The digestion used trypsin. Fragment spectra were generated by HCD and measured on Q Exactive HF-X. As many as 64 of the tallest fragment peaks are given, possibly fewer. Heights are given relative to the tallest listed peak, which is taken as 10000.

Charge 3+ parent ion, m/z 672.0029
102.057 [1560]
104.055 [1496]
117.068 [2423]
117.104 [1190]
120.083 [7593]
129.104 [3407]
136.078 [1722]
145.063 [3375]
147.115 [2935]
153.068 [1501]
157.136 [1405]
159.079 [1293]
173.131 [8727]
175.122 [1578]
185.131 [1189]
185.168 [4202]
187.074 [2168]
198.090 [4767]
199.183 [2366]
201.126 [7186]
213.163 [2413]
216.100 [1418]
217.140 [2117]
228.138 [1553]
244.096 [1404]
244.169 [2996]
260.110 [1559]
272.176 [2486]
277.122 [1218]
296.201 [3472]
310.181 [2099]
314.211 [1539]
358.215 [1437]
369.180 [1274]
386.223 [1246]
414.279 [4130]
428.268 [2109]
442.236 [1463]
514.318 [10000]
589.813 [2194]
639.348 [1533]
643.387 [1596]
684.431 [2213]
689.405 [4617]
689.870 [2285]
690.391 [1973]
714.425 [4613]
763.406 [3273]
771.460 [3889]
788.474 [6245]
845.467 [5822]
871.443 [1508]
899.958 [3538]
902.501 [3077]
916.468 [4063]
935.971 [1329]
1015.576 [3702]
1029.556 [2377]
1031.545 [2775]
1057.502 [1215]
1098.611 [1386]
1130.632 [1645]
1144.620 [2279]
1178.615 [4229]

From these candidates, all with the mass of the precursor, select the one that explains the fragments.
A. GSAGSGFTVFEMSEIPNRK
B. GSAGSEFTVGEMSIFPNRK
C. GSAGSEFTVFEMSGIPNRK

Pick C, GSAGSEFTVFEMSGIPNRK.

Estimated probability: 99%
Fragment annotation: [(514.318, "y4"), (120.083, "imm(F)"), (198.090, "b3-H2O"), (1178.615, "y10"), (771.460, "y7"), (899.958, "y16 2+"), (129.104, "y1-H2O"), (145.063, "b2"), (763.406, "y13 2+"), (902.501, "y8"), (147.115, "y1"), (1031.545, "y9"), (117.068, "a2"), (689.870, "y12 2+"), (684.431, "y6"), (589.813, "y10 2+"), (102.057, "imm(E)"), (639.348, "y11 2+"), (871.443, "y15 2+"), (104.055, "imm(M)"), (216.100, "b3")]
Probably mixed in: LVDNIVGGLSTVR [z=2] - y1 175.122, b2 213.163, b4 442.236, y7 689.405, y8 788.474, y11 1130.632